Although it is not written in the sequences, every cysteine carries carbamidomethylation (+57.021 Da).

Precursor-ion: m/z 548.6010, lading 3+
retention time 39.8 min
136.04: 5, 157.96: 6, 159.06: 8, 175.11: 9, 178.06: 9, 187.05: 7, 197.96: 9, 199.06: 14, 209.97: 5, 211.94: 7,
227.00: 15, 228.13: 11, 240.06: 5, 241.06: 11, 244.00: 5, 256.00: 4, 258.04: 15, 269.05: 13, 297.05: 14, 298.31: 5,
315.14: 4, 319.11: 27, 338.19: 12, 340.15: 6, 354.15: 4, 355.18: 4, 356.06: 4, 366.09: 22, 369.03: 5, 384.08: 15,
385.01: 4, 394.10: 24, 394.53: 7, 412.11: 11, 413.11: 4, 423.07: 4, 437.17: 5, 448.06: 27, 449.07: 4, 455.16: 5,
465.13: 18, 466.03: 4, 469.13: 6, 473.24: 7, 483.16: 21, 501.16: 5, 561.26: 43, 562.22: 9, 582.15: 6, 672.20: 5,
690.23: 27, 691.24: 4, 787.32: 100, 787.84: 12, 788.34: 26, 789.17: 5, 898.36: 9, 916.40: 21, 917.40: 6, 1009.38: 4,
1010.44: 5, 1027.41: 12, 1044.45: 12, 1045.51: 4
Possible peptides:
* EGGASVVQEPELEGSR	almost certain, 99%
Modified residues: none; Error: +0.8 ppm; Intensity explained: 58%; Order taken from the database: E1-G2, S5-V6, G14-S15
Identified fragments:
mz,ion
175.11,y1 +R
319.11,y3 +GS
448.06,y4 +E
561.26,y5 +L
690.23,y6 +E
787.32,y7 +P
394.10,y7++
916.40,y8 +E
1044.45,y9 +Q
187.05,b2 +EG
244.00,b3 +G
315.14,b4 +A
501.16,b6 +SV
672.20,y6-H2O
898.36,y8-H2O
1027.41,y9-NH3
297.05,b4-H2O
384.08,b5-H2O
483.16,b6-H2O
582.15,b7-H2O
159.06,a2
385.01,b5-H2O isotope
449.07,y4 isotope
562.22,y5 isotope
691.24,y6 isotope
917.40,y8 isotope
1045.51,y9 isotope

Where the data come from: The digest was prepared with trypsin. MS2 fragmentation method: HCD. Expect fragment mass errors of up to 0.5 m/z.